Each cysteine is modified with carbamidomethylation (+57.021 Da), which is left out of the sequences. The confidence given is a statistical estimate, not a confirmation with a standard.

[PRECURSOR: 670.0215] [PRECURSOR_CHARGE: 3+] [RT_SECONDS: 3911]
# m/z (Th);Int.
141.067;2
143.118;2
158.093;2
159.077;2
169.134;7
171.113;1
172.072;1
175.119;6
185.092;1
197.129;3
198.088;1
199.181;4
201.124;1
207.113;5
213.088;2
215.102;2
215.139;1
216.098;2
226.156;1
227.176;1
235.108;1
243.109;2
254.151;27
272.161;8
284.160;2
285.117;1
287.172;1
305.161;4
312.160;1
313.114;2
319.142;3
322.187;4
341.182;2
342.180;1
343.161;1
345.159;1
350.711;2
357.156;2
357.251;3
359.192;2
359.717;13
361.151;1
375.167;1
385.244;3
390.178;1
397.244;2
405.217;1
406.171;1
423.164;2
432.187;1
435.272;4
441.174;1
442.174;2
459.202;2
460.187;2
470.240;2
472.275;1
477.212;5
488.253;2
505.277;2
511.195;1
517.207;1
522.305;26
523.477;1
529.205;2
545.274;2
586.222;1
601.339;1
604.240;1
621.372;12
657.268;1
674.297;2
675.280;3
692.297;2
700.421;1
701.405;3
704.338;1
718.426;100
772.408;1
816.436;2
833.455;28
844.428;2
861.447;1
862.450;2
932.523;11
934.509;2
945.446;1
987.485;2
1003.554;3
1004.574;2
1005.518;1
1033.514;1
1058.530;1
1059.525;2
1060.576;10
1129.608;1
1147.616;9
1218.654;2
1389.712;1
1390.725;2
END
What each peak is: 141.067 -> b2-H2O+; 143.118 -> AV-CO internal; 158.093 -> y1-NH3+; 159.077 -> b2+; 169.134 -> PV-CO internal; 171.113 -> AV internal; 172.072 -> GN internal; 175.119 -> y1+; 185.092 -> DP-CO internal; 197.129 -> PV internal; 198.088 -> ASG-H2O internal; 199.181 -> LI-CO internal; 201.124 -> IS internal; 207.113 -> SF-CO internal; 213.088 -> DP internal; 215.102 -> VD internal; 215.139 -> TL internal; 216.098 -> ASG internal; 227.176 -> LI internal; 235.108 -> SF internal; 243.109 -> GNA internal; 254.151 -> b3-H2O+; 272.161 -> b3+; 284.160 -> PVS internal; 305.161 -> y2-NH3+; 319.142 -> FGN internal; 322.187 -> y2+; 343.161 -> GAVD internal; 350.711 -> y6-H2O++; 357.251 -> a4+; 359.717 -> y6++; 385.244 -> b4+; 390.178 -> FGNA internal; 397.244 -> PVSL internal; 405.217 -> ISFG internal; 406.171 -> SFGN internal; 435.272 -> y3+; 472.275 -> b5+; 505.277 -> y4-NH3+; 522.305 -> y4+; 601.339 -> b6-H2O+; 621.372 -> y5+; 700.421 -> y6-H2O+; 701.405 -> y6-NH3+; 718.426 -> y6+; 772.408 -> b8-H2O+; 816.436 -> y7-NH3+; 833.455 -> y7+; 844.428 -> b9-NH3+; 861.447 -> b9+; 932.523 -> y8+; 987.485 -> b11-H2O+; 1003.554 -> y9+; 1058.530 -> b12-H2O+; 1059.525 -> b12-NH3+; 1060.576 -> y10+; 1129.608 -> y11-H2O+; 1147.616 -> y11+; 1218.654 -> y12+; 1389.712 -> y14+; 1390.725 -> y14+ 13C
Likeliest peptide: GTLISFGNASGAVDPVSLFR (0.99)
Modifications: none | Precursor error: +0.1 ppm | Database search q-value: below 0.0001 | Residues the ladder does not order: G1-T2, G7-N8

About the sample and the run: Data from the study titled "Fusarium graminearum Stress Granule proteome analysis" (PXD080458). The origin of the sample is Fusarium graminearum. Experimental condition: extract: stress granule-enriched fraction. Digestion protease: trypsin. The instrument was Q Exactive.